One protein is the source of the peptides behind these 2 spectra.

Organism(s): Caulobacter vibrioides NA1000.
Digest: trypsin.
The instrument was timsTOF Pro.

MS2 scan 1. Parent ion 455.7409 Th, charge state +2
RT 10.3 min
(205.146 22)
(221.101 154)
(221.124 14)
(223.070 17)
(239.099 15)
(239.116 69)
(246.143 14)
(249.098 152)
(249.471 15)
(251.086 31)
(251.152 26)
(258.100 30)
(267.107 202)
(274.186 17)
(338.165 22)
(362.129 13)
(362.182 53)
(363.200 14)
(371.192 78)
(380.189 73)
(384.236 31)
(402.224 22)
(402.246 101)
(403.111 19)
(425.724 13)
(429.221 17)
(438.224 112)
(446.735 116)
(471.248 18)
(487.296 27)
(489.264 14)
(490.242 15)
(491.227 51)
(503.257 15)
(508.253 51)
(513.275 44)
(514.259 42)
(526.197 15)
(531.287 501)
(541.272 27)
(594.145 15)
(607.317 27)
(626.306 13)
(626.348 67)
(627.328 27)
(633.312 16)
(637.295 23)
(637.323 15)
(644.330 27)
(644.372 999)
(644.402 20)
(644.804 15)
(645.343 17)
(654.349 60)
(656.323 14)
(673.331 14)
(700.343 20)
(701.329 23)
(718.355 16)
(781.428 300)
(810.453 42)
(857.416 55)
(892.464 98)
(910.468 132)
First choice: EHLEQVR - high, 99%
Annotation:
(205.146 22) <?>
(221.101 154) <?>
(221.124 14) <?>
(223.070 17) <?>
(239.099 15) <?>
(239.116 69) <a2>
(246.143 14) <?>
(249.098 152) <b2-18>
(249.471 15) <?>
(251.086 31) <?>
(251.152 26) <internal-HL>
(258.100 30) <?>
(267.107 202) <b2>
(274.186 17) <y2>
(338.165 22) <?>
(362.129 13) <?>
(362.182 53) <b3-18>
(363.200 14) <?>
(371.192 78) <internal-LEQ>
(380.189 73) <b3>
(384.236 31) <y3-18>
(402.224 22) <?>
(402.246 101) <y3>
(403.111 19) <?>
(425.724 13) <?>
(429.221 17) <?>
(438.224 112) <?>
(446.735 116) <precursor-18^2>
(471.248 18) <?>
(487.296 27) <?>
(489.264 14) <?>
(490.242 15) <?>
(491.227 51) <b4-18>
(503.257 15) <?>
(508.253 51) <internal-HLEQ>
(513.275 44) <y4-18>
(514.259 42) <y4-17>
(526.197 15) <?>
(531.287 501) <y4>
(541.272 27) <?>
(594.145 15) <?>
(607.317 27) <?>
(626.306 13) <?>
(626.348 67) <?>
(627.328 27) <?>
(633.312 16) <?>
(637.295 23) <b5>
(637.323 15) <?>
(644.330 27) <?>
(644.372 999) <y5>
(644.402 20) <?>
(644.804 15) <?>
(645.343 17) <?>
(654.349 60) <?>
(656.323 14) <?>
(673.331 14) <?>
(700.343 20) <?>
(701.329 23) <?>
(718.355 16) <b6-18>
(781.428 300) <y6>
(810.453 42) <?>
(857.416 55) <?>
(892.464 98) <?>
(910.468 132) <precursor>

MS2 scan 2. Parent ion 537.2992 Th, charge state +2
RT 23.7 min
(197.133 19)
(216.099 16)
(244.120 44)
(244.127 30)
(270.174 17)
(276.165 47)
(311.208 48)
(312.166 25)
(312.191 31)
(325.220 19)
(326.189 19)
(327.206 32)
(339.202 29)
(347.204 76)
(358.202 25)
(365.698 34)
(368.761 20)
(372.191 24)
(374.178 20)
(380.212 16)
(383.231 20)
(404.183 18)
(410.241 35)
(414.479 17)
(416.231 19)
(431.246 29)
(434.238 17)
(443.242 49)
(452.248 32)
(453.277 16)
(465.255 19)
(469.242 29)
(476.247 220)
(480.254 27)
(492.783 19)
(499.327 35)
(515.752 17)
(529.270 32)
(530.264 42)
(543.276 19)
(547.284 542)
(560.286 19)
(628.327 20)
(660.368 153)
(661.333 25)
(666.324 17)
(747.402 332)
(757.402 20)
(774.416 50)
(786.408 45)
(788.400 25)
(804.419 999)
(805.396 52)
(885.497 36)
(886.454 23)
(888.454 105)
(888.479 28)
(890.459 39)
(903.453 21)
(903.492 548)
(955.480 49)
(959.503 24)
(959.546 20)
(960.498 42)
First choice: AVVGSIAEATR - high, 99%
Annotation:
(197.133 19) <?>
(216.099 16) <?>
(244.120 44) <?>
(244.127 30) <internal-VGS>
(270.174 17) <?>
(276.165 47) <y2>
(311.208 48) <?>
(312.166 25) <?>
(312.191 31) <?>
(325.220 19) <?>
(326.189 19) <?>
(327.206 32) <b4>
(339.202 29) <?>
(347.204 76) <y3>
(358.202 25) <?>
(365.698 34) <?>
(368.761 20) <?>
(372.191 24) <?>
(374.178 20) <?>
(380.212 16) <?>
(383.231 20) <?>
(404.183 18) <?>
(410.241 35) <?>
(414.479 17) <?>
(416.231 19) <?>
(431.246 29) <?>
(434.238 17) <?>
(443.242 49) <y9-18^2>
(452.248 32) <y9^2>
(453.277 16) <?>
(465.255 19) <?>
(469.242 29) <?>
(476.247 220) <y4>
(480.254 27) <?>
(492.783 19) <y10-18^2>
(499.327 35) <?>
(515.752 17) <?>
(529.270 32) <y5-18>
(530.264 42) <y5-17>
(543.276 19) <?>
(547.284 542) <y5>
(560.286 19) <?>
(628.327 20) <?>
(660.368 153) <y6>
(661.333 25) <?>
(666.324 17) <?>
(747.402 332) <y7>
(757.402 20) <?>
(774.416 50) <?>
(786.408 45) <y8-18>
(788.400 25) <?>
(804.419 999) <y8>
(805.396 52) <?>
(885.497 36) <?>
(886.454 23) <y9-17>
(888.454 105) <?>
(888.479 28) <?>
(890.459 39) <?>
(903.453 21) <?>
(903.492 548) <y9>
(955.480 49) <?>
(959.503 24) <?>
(959.546 20) <?>
(960.498 42) <?>
Further peaks fit a co-eluting peptide: IANLTEHFK [z=2] - 560.286 -> y4, 661.333 -> y5, 774.416 -> y6, 888.454 -> y7

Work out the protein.
diguanylate cyclase (dgcB, A0A0H3CAN8).

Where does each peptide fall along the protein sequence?
AVVGSIAEATR (136-146), EHLEQVR (171-177).

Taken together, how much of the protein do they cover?
The peptides include 18 of the 353 residues of the protein (5%).